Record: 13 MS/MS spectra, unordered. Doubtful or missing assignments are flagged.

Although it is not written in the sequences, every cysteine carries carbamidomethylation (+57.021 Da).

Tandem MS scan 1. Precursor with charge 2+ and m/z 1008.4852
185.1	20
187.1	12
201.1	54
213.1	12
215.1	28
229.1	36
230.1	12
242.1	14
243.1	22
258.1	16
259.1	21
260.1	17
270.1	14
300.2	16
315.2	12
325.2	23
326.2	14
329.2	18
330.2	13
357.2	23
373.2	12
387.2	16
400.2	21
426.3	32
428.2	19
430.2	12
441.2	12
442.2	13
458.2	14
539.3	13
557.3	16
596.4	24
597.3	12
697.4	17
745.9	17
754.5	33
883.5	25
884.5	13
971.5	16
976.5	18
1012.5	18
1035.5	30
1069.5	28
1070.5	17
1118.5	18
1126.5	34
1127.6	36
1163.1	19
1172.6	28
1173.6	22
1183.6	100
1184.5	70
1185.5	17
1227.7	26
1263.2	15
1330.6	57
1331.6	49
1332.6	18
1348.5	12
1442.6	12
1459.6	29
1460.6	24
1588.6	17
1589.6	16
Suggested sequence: DLAGAEEFGGGEEGTGLTGIK(+8.01) (0.99)
PTMs: a heavy SILAC label on K21; Precursor error: -0.8 ppm
Fragment matches: y(3) at 325.2, y(4) at 426.3, y(6) at 596.4, y(7) at 697.4, y(8) at 754.5, y(9) at 883.5, y(10) at 1012.5, y(11) at 1069.5, y(12) at 1126.5, y(13) at 1183.6, y(14) at 1330.6, y(16) at 1588.6, b(2) at 229.1, b(3) at 300.2, b(4) at 357.2, b(5) at 428.2, b(6) at 557.3, a(2) at 201.1, a(4) at 329.2, a(5) at 400.2, y(5) or b(6)-18 at 539.3, y(15) or b(16)-18 at 1459.6, y(6) M+1 at 597.3, y(9) M+1 at 884.5, y(11) M+1 at 1070.5, y(13) M+1 at 1184.5, y(14) M+1 at 1331.6, y(16) M+1 at 1589.6

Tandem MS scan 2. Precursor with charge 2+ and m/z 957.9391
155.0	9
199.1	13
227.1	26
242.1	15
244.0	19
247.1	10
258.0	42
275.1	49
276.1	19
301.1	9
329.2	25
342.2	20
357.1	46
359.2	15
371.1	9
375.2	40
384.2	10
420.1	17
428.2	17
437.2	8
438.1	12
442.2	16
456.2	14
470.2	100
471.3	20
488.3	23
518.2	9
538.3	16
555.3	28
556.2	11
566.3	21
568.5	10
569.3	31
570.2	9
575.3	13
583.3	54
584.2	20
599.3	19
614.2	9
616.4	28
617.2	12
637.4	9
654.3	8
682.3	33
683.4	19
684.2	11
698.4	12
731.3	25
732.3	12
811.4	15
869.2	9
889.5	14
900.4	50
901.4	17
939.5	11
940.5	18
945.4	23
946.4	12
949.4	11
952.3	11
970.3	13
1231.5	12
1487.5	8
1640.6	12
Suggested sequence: HHYMDGQTPCLFVSSK(+8.01) (0.99)
PTMs: a heavy SILAC label on K16; Precursor error: -0.4 ppm
Fragment matches: y(1) at 155.0, y(2) at 242.1, y(3) at 329.2, y(4) at 428.2, y(5) at 575.3, y(8) at 945.4, y(11) at 1231.5, y(11)^2 at 616.4, y(14) at 1640.6, y(15)^2 at 889.5, b(2) at 275.1, b(3) at 438.1, b(4) at 569.3, b(7) at 869.2, b(8) at 970.3, b(10)^2 at 614.2, b(12) at 1487.5, b(3)-18 at 420.1, b(8)-18 at 952.3, a(2) at 247.1, b(4) M+1 at 570.2, y(8) M+1 at 946.4

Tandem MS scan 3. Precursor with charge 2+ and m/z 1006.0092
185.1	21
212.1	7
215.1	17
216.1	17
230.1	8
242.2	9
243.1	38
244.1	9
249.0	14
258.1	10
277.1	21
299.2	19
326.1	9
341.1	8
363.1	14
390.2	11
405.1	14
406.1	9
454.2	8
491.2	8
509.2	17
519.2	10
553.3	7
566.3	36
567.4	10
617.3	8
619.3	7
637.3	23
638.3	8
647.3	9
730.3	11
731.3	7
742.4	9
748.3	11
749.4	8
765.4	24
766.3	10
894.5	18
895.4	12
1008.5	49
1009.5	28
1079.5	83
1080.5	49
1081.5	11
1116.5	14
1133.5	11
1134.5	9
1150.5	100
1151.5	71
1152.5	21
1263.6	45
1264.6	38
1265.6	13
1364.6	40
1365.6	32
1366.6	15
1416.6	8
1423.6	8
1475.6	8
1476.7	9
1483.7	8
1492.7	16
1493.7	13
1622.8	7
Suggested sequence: IEFEQTLAANEQAGPINR(+10.01) (0.99)
PTMs: a heavy SILAC label on R18; Precursor error: -0.4 ppm
Fragment matches: y(1) at 185.1, y(2) at 299.2, y(4) at 509.2, y(5) at 566.3, y(6) at 637.3, y(7) at 765.4, y(8) at 894.5, y(9) at 1008.5, y(10) at 1079.5, y(11) at 1150.5, y(12) at 1263.6, y(13) at 1364.6, y(14) at 1492.7, b(2) at 243.1, b(3) at 390.2, b(4) at 519.2, b(5) at 647.3, b(6) at 748.3, y(11)-17 at 1133.5, b(6)-18 at 730.3, a(2) at 215.1, a(4) or y(4)-18 at 491.2, y(5) M+1 at 567.4, y(6) M+1 at 638.3, y(7) M+1 at 766.3, y(8) M+1 at 895.4, y(9) M+1 at 1009.5, y(10) M+1 at 1080.5, y(11)-17 M+1 at 1134.5, y(11) M+1 at 1151.5, y(12) M+1 at 1264.6, y(13) M+1 at 1365.6, y(14) M+1 at 1493.7

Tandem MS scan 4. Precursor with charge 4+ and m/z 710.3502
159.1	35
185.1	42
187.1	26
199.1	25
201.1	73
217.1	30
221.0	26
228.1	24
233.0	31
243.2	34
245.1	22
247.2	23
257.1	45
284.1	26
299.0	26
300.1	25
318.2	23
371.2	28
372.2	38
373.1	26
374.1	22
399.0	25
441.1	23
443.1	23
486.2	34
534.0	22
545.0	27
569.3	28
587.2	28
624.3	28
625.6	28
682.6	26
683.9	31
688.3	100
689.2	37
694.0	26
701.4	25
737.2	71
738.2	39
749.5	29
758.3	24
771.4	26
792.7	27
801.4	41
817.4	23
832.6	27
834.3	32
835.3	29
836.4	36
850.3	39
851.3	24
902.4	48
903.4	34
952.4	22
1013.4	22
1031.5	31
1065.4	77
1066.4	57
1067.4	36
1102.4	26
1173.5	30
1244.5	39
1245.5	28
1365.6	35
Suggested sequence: DLEEHIISAGLADMVAAAETITTDSEK(+8.01) (0.98)
PTMs: a heavy SILAC label on K27; Precursor error: -0.5 ppm
Fragment matches: y(2) at 284.1, y(3) at 371.2, y(4) at 486.2, y(5) at 587.2, y(6) at 688.3, y(7) at 801.4, y(8) at 902.4, y(9) at 1031.5, y(10) at 1102.4, y(11) at 1173.5, y(12) at 1244.5, b(5) at 624.3, b(6) at 737.2, b(7) at 850.3, b(10) at 1065.4, b(12)^2 at 625.6, b(13)^2 at 682.6, y(9)-18 at 1013.4, a(2) at 201.1, y(6) M+1 at 689.2, b(6) M+1 at 738.2, b(7) M+1 at 851.3, y(8) M+1 at 903.4, b(10) M+1 at 1066.4, y(12) M+1 at 1245.5

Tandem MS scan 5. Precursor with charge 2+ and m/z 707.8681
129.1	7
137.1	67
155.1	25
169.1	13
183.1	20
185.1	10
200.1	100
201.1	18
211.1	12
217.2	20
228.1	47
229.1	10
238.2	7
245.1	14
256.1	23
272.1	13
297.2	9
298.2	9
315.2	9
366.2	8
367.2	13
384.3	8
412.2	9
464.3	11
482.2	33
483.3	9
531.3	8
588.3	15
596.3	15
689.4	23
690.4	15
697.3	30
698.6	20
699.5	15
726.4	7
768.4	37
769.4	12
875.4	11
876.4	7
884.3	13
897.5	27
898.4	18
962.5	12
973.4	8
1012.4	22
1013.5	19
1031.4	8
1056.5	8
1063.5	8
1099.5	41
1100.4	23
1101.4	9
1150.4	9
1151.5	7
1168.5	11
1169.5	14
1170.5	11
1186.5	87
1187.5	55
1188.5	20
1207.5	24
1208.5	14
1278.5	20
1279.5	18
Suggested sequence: K(+8.01)AGSTSWTGFQTK(+8.01) (0.99)
PTMs: a heavy SILAC label on K1 and a heavy SILAC label on K13; Precursor error: -0.5 ppm
Fragment matches: y(1) at 155.1, y(2) at 256.1, y(3) at 384.3, y(4) at 531.3, y(5) at 588.3, y(6) at 689.4, y(7) at 875.4, y(8) at 962.5, y(9) at 1063.5, y(10) at 1150.4, y(11) at 1207.5, y(12) at 1278.5, b(7) at 726.4, b(9) at 884.3, b(10) at 1031.4, y(1)-18 at 137.1, y(2)-18 at 238.2, y(3)-18 at 366.2, y(3)-17 at 367.2, y(7) M+1 at 876.4, y(10) M+1 at 1151.5, y(11) M+1 at 1208.5, y(12) M+1 at 1279.5

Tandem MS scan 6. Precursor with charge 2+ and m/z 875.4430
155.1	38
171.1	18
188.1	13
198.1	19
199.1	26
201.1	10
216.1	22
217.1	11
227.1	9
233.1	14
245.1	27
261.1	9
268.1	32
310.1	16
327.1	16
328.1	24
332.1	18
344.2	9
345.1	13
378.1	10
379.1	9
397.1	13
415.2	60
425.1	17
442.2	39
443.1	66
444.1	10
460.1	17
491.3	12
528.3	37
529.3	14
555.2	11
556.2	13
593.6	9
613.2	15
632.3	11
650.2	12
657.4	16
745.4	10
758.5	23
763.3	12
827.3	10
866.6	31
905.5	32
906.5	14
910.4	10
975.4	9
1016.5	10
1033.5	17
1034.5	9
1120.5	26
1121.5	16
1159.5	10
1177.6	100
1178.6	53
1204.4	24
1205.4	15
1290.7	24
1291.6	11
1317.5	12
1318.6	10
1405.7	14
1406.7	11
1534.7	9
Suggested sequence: QSEDLGSQFTEIFIK(+8.01) (0.99)
PTMs: a heavy SILAC label on K15; Precursor error: +0.1 ppm
Fragment matches: y(1) at 155.1, y(2) at 268.1, y(3) at 415.2, y(4) at 528.3, y(5) at 657.4, y(6) at 758.5, y(7) at 905.5, y(8) at 1033.5, y(9) at 1120.5, y(10) at 1177.6, y(11) at 1290.7, y(12) at 1405.7, y(13) at 1534.7, b(2) at 216.1, b(3) at 345.1, b(4) at 460.1, y(3)-18 at 397.1, y(8)-17 at 1016.5, y(10)-18 at 1159.5, b(2)-18 at 198.1, b(2)-17 at 199.1, b(3)-18 at 327.1, b(3)-17 at 328.1, b(4)-18 at 442.2, b(4)-17 at 443.1, b(5)-18 at 555.2, b(5)-17 at 556.2, b(6)-17 at 613.2, b(8)-18 at 827.3, b(9)-17 at 975.4, b(11)-18 at 1204.4, b(12)-18 at 1317.5, a(2) at 188.1, precursor-18^2 at 866.6, b(4)-17 M+1 at 444.1, y(4) M+1 at 529.3, y(7) M+1 at 906.5, y(8) M+1 at 1034.5, y(9) M+1 at 1121.5, y(10) M+1 at 1178.6, b(11)-18 M+1 at 1205.4, y(11) M+1 at 1291.6, y(12) M+1 at 1406.7

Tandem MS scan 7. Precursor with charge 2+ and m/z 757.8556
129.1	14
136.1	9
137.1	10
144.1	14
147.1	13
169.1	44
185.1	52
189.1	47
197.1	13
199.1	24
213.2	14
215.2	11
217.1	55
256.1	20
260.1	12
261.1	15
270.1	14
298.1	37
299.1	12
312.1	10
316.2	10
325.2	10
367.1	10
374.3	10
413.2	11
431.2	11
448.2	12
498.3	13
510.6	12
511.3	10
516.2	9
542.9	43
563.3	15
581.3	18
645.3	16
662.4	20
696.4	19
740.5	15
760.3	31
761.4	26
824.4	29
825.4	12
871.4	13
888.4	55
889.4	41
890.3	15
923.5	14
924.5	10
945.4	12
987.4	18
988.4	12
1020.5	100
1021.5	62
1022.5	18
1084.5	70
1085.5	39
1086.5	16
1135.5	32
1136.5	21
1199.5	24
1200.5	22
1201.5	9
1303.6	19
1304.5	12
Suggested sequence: DTVDPVQDEM(+15.99)LAR(+10.01) (0.99)
PTMs: oxidation on M10 and a heavy SILAC label on R13; Precursor error: +0.6 ppm
Fragment matches: y(1) at 185.1, y(2) at 256.1, y(4) at 516.2, y(5) at 645.3, y(6) at 760.3, y(7) at 888.4, y(8) at 987.4, y(9) at 1084.5, y(9)^2 at 542.9, y(10) at 1199.5, b(2) at 217.1, b(3) at 316.2, b(4) at 431.2, y(4)-18 at 498.3, y(7)-17 at 871.4, b(2)-18 at 199.1, b(3)-18 at 298.1, b(4)-18 at 413.2, a(2) at 189.1, y(8) M+1 at 988.4, y(9) M+1 at 1085.5, y(10) M+1 at 1200.5

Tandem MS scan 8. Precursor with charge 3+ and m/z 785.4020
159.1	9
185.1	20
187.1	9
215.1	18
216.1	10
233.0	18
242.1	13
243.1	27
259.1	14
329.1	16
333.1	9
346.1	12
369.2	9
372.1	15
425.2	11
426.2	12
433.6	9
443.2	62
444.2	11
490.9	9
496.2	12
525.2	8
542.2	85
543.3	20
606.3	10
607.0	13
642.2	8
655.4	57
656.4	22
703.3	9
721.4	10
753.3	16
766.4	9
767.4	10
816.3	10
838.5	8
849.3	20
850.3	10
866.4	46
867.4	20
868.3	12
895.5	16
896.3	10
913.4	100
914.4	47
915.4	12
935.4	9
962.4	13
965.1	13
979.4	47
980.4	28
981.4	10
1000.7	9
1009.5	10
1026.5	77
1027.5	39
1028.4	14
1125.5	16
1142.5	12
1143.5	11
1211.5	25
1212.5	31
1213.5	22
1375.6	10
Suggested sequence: YGFQEQLLYSVLEELVNSGR(+10.01) (0.99)
PTMs: a heavy SILAC label on R20; Precursor error: +0.5 ppm
Fragment matches: y(1) at 185.1, y(2) at 242.1, y(3) at 329.1, y(4) at 443.2, y(5) at 542.2, y(6) at 655.4, y(8) at 913.4, y(9) at 1026.5, y(11) at 1212.5, y(11)^2 at 607.0, y(12) at 1375.6, b(4) at 496.2, b(6) at 753.3, b(7) at 866.4, b(8) at 979.4, b(9) at 1142.5, b(12)^2 at 721.4, y(4)-18 at 425.2, y(4)-17 at 426.2, y(7)-18 at 766.4, y(7)-17 at 767.4, y(9)-17 at 1009.5, b(7)-17 at 849.3, b(8)-17 at 962.4, b(10)-18 at 1211.5, y(10) or b(9)-17 at 1125.5, y(4) M+1 at 444.2, y(5) M+1 at 543.3, y(6) M+1 at 656.4, b(7)-17 M+1 at 850.3, b(7) M+1 at 867.4, y(8) M+1 at 914.4, b(8) M+1 at 980.4, y(9) M+1 at 1027.5, y(11) M+1 at 1213.5

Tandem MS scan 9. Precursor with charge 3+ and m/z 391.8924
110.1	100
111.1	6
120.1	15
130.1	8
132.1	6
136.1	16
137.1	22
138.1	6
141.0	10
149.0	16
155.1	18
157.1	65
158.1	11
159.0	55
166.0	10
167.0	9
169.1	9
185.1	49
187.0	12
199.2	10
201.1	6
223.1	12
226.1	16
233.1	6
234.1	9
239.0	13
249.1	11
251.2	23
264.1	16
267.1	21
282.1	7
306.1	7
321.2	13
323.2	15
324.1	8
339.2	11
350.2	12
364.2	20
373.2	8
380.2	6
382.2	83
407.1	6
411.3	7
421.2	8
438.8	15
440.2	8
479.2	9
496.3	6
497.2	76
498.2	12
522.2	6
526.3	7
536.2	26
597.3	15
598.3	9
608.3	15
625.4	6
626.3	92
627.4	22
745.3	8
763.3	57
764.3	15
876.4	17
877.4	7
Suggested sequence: LALLHEGTGPR(+10.01) (0.99)
PTMs: a heavy SILAC label on R11; Precursor error: +1.1 ppm
Fragment matches: y(2) at 282.1, y(3) at 339.2, y(4) at 440.2, y(5) at 497.2, y(5)^2 at 249.1, y(6) at 626.3, y(7) at 763.3, y(7)^2 at 382.2, y(8) at 876.4, y(8)^2 at 438.8, b(4) at 411.3, y(2)-18 at 264.1, y(3)-18 at 321.2, y(5)-18 at 479.2, y(6)-18 at 608.3, y(7)-18 at 745.3, a(2) at 157.1, y(1) or b(2) at 185.1, immonium H at 110.1, y(5) M+1 at 498.2, y(6) M+1 at 627.4, y(7) M+1 at 764.3, y(8) M+1 at 877.4

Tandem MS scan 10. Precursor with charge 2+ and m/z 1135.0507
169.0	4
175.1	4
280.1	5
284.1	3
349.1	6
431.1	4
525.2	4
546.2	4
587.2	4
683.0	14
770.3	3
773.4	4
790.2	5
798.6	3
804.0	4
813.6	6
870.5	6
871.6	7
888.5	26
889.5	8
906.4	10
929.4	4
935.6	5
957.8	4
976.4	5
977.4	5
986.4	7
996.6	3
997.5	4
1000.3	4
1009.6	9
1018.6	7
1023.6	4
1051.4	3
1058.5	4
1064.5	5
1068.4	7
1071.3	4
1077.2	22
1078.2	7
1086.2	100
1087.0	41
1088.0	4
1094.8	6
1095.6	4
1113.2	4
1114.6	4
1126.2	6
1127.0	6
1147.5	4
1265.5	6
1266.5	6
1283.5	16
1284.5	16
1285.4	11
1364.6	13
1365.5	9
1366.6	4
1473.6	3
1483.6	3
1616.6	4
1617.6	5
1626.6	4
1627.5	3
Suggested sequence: R(+10.01)LSSAS(+79.97)TGK(+8.01)PPLSVEDDFEK(+8.01) (0.30); else R(+10.01)LS(+79.97)SASTGK(+8.01)PPLSVEDDFEK(+8.01) (0.25); else R(+10.01)LSSASTGK(+8.01)PPLS(+79.97)VEDDFEK(+8.01) (0.25); else R(+10.01)LSSAST(+79.97)GK(+8.01)PPLSVEDDFEK(+8.01) (0.10)
Fragment matches (top candidate): y(2) at 284.1, y(3) at 431.1, y(4) at 546.2, y(6) at 790.2, y(8) at 976.4, y(11) at 1283.5, b(2) at 280.1, b(5) at 525.2, b(9) at 986.4, y(6)-17 at 773.4, b(3)-18 at 349.1, b(9)-98 at 888.5, b(16)-98^2 at 813.6, precursor-98^2 at 1086.2, precursor-18^2 at 1126.2, y(11) M+1 at 1284.5

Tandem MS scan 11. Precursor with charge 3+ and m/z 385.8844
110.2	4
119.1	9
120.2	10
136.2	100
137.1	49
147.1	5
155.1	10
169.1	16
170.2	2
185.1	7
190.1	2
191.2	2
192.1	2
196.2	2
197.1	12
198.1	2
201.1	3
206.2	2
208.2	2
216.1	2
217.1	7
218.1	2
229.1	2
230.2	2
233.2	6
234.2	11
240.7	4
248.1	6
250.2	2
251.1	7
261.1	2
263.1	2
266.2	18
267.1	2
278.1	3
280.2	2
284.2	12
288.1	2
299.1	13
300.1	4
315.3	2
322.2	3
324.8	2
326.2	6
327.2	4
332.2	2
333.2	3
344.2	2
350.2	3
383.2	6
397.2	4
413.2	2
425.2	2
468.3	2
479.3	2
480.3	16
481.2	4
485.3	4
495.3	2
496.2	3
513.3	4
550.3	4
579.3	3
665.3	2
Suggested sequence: YYNK(+8.01)VPVEK(+8.01) (0.99)
PTMs: a heavy SILAC label on K4 and a heavy SILAC label on K9; Precursor error: +0.6 ppm
Fragment matches: y(1) at 155.1, y(2) at 284.2, y(3) at 383.2, y(4) at 480.3, y(4)^2 at 240.7, y(5) at 579.3, y(2)-18 at 266.2, a(2) at 299.1, immonium Y at 136.2, y(4) M+1 at 481.2

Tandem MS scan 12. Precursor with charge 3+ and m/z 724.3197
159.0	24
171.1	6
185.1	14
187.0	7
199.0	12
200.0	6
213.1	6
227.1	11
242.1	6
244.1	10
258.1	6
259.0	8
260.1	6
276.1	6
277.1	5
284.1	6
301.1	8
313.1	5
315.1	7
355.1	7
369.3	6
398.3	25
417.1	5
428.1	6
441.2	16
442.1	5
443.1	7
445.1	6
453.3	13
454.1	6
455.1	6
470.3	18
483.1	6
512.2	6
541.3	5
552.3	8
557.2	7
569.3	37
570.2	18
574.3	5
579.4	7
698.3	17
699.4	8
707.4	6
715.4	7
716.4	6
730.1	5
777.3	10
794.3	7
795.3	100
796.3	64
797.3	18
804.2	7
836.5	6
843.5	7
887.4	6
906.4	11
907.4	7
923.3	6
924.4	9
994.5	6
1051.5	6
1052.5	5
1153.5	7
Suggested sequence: SGNWESSEGWGAQPEGAGAQR(+10.01) (0.99)
PTMs: a heavy SILAC label on R21; Precursor error: +1.5 ppm
Fragment matches: y(1) at 185.1, y(2) at 313.1, y(4) at 441.2, y(5) at 512.2, y(6) at 569.3, y(7) at 698.3, y(8) at 795.3, y(8)^2 at 398.3, y(10) at 994.5, y(11) at 1051.5, b(3) at 259.0, b(4) at 445.1, b(5) at 574.3, y(8)-18 at 777.3, y(9)-17 at 906.4, b(3)-17 at 242.1, b(4)-17 at 428.1, b(5)-17 at 557.2, immonium W at 159.0, y(4) M+1 at 442.1, y(6) M+1 at 570.2, y(7) M+1 at 699.4, y(8) M+1 at 796.3, y(9)-17 M+1 at 907.4, y(11) M+1 at 1052.5

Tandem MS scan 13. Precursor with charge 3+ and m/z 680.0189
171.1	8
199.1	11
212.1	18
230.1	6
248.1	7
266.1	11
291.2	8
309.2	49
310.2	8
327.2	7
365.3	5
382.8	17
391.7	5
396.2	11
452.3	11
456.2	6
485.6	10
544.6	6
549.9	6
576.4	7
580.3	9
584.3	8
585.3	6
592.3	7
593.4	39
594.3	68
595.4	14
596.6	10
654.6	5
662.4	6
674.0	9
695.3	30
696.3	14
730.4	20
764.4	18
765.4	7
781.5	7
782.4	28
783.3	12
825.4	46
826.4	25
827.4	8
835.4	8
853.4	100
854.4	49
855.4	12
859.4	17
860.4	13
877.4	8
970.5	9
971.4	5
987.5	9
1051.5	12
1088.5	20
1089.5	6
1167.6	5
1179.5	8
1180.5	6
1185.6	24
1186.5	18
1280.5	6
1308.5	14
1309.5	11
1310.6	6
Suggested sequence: R(+10.01)VGEQDSAPTQEK(+8.01)PTSPGK(+8.01) (0.99)
PTMs: a heavy SILAC label on R1, a heavy SILAC label on K13 and a heavy SILAC label on K19; Precursor error: +0.6 ppm
Fragment matches: y(2) at 212.1, y(3) at 309.2, y(4) at 396.2, y(6) at 594.3, y(7) at 730.4, y(8) at 859.4, y(9) at 987.5, y(10) at 1088.5, y(10)^2 at 544.6, y(11) at 1185.6, y(11)^2 at 593.4, b(2) at 266.1, b(4) at 452.3, b(5) at 580.3, b(6) at 695.3, b(7) at 782.4, b(7)^2 at 391.7, b(8) at 853.4, b(10) at 1051.5, b(11) at 1179.5, b(12) at 1308.5, b(12)^2 at 654.6, y(6)-18 at 576.4, y(9)-17 at 970.5, y(11)-18 at 1167.6, y(11)-18^2 at 584.3, b(2)-18 at 248.1, b(7)-18 at 764.4, b(8)-18 at 835.4, a(8) at 825.4, precursor-18^3 at 674.0, y(6) M+1 at 595.4, b(6) M+1 at 696.3, b(7) M+1 at 783.3, b(8) M+1 at 854.4, y(9)-17 M+1 at 971.4, y(10) M+1 at 1089.5, b(11) M+1 at 1180.5, y(11) M+1 at 1186.5, b(12) M+1 at 1309.5

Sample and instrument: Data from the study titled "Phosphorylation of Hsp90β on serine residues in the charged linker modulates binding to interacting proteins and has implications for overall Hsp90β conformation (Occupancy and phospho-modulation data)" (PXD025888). The sample derives from Homo sapiens. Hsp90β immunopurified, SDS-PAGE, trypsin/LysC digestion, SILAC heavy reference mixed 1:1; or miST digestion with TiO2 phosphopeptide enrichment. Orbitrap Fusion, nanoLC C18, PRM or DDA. Instrument used: Orbitrap Fusion. Fragments were measured at unit resolution, so match them within 0.5 m/z.